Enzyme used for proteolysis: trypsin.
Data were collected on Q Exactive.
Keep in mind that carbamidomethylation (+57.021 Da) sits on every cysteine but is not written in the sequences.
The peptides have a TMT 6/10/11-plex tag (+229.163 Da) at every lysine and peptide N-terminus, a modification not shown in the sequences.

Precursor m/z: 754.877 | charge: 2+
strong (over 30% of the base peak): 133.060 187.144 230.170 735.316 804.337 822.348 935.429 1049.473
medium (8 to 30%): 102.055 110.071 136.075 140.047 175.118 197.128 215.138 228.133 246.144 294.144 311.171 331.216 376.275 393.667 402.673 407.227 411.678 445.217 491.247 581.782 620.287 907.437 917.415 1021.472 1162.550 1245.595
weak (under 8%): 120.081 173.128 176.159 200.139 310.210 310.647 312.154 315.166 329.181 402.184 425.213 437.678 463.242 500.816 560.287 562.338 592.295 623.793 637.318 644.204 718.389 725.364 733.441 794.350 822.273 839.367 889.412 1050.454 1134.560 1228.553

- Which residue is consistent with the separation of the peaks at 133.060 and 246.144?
  Difference 113.084, in line with leucine or isoleucine (L/I) (residue mass 113.084).

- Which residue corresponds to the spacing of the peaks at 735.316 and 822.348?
  The residue mass of serine (S) is 87.032, which matches the gap of 87.032.

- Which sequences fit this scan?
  {"TCEDSLNLTLN": 0.99}

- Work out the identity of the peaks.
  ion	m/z
y1	133.060
y2	246.144
b1	331.216
b2	491.247
b3	620.287
b4	735.316
b5	822.348
b6	935.429
b7	1049.473
b8	1162.550
y2-H2O	228.133
y3-H2O	329.181
b5-H2O	804.337
b6-H2O	917.415
b9-H2O	1245.595
a3	592.295
a5	794.350
a6	907.437
a7	1021.472
a8	1134.560
int(LT-CO)	187.144
int(LT-H2O)	197.128
int(LT)	215.138
int(SLN)	315.166
immonium E	102.055
whole tag	230.170

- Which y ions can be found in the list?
  y1 and y2.

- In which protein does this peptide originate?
  Calponin-homology (CH) domain-containing protein (NEMVEDRAFT_v1g239614, A7RNL3), residues 2725 to 2735.